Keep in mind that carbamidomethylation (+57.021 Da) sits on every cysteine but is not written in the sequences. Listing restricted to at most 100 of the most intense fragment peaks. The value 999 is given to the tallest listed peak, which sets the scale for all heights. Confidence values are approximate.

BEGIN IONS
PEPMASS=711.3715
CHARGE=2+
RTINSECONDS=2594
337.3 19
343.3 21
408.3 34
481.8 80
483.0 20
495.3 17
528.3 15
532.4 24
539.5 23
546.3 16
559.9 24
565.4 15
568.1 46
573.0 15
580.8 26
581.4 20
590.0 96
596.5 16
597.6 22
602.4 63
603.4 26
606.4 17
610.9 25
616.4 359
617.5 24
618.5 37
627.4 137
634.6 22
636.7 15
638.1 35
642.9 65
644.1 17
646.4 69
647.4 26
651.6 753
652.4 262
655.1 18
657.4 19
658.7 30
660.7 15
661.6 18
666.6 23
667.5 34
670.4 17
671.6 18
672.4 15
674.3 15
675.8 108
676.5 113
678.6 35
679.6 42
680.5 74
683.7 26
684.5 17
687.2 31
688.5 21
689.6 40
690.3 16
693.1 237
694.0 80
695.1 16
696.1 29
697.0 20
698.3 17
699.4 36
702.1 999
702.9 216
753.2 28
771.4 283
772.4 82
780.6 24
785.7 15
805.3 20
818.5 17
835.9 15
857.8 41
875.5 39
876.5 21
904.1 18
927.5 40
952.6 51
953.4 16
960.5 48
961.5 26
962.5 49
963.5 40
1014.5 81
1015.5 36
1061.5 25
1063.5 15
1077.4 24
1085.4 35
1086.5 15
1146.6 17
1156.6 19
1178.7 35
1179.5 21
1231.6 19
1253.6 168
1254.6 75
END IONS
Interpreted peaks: y8 771.4 | y9 927.5 | y10 1014.5 | y13 1253.6 | y13 2+ 627.4 | y14 2+ 675.8 | b5 408.3 | b10 960.5 | b11 1061.5 | b13 2+ 616.4 | y4-H2O 343.3 | p-H2O 2+ 702.1 | y8 13C 772.4 | b10 13C 961.5 | y10 13C 1015.5 | y13 13C 1254.6
Best hit: APPAASRPPDTGLAT, probability 99%
PTMs: none
Chemical formula: C61H100N18O21
Explained intensity: 40%
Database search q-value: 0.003
Measured neutral mass: 1420.728 Da
Residues whose order the peaks leave open: P3-A5, P8-D10, G12-L13, A14-T15

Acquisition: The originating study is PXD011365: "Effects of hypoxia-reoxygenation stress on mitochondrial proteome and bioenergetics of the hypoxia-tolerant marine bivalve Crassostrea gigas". Organism(s): Magallana gigas. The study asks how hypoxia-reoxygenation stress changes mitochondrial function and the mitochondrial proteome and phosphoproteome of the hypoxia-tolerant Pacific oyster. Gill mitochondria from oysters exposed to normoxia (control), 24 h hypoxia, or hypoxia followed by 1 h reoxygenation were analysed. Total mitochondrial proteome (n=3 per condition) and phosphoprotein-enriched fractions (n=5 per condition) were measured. Sample details: material: gill mitochondria; extract: phosphoprotein-enriched mitochondrial proteins. Digestion was done with trypsin. Fragmentation mode: CID. The fragment scans are low resolution (about ±0.5 m/z).